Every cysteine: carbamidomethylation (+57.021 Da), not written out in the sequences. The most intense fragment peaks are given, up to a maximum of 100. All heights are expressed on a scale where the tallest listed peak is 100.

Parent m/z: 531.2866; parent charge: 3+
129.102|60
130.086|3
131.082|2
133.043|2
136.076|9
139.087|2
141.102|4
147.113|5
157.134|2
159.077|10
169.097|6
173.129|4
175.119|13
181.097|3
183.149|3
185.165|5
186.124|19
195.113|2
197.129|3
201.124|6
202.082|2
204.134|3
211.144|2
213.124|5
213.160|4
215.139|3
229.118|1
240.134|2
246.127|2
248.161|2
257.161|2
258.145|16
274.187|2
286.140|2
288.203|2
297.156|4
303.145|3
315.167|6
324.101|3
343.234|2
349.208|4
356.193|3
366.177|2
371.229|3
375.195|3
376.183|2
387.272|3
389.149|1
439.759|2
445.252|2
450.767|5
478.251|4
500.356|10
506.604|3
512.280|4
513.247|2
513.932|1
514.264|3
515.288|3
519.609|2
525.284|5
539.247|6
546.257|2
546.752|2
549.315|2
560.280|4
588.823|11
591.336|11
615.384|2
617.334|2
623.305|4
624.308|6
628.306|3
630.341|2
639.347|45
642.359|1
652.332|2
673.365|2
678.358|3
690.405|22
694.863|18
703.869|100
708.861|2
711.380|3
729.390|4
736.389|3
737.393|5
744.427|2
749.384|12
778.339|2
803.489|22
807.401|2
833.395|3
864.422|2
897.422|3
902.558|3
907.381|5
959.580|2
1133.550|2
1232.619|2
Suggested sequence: GKETFEREDILVR
Match probability: 0.99
Formula: C69H114N20O23
Precursor mass error: +0.9 ppm
Cleavages seen: 12 of 12
Protein match: Sulfur carrier protein FdhD (fdhD, A0AA86AQS4)
Assigned peaks:
b2-NH3	169.097
y1	175.119
int(LV-CO)	185.165
b2	186.124
int(DI-CO)	201.124
int(LV)	213.160
int(DI)	229.118
y2-NH3	257.161
y2	274.187
b3-H2O	297.156
b3	315.167
y3	387.272
y7^2+	450.767
y4	500.356
y12^3+	512.280
int(REDI)	514.264
y8^2+	515.288
p-H2O^3+	525.284
b5-NH3	546.257
b9^2+	546.752
y9^2+	588.823
y5	615.384
y10-H2O^2+	630.341
y10^2+	639.347
y11-H2O^2+	694.863
y11^2+	703.869
y6	744.427
Probably mixed in: TGVIVIETTK, charge 2, m/z 530.82; its peaks: y1 147.113, b2 159.077, y2 248.161, b3 258.145, y3 349.208, b4 371.229, y4 478.251, y5 591.336, y6 690.405, y7 803.489, y8 902.558, y9 959.580

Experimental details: Species in the dataset: Sulfurospirillum multivorans and Sulfurospirillum cavolei NBRC 109482. Proteomics of Sulfurospirillum multivorans and Sulfurospirillum cavolei to study fermentative hydrogen production. Cells were grown on pyruvate alone (fermentation) or pyruvate with fumarate as electron acceptor (respiration), and their proteomes were compared to identify the hydrogenase and enzymes involved in fermentation. Sample conditions: material: cells; extract: crude extract, short SDS gel cleanup. Digest: trypsin. Instrument used: Orbitrap Fusion. Fragmentation used: HCD.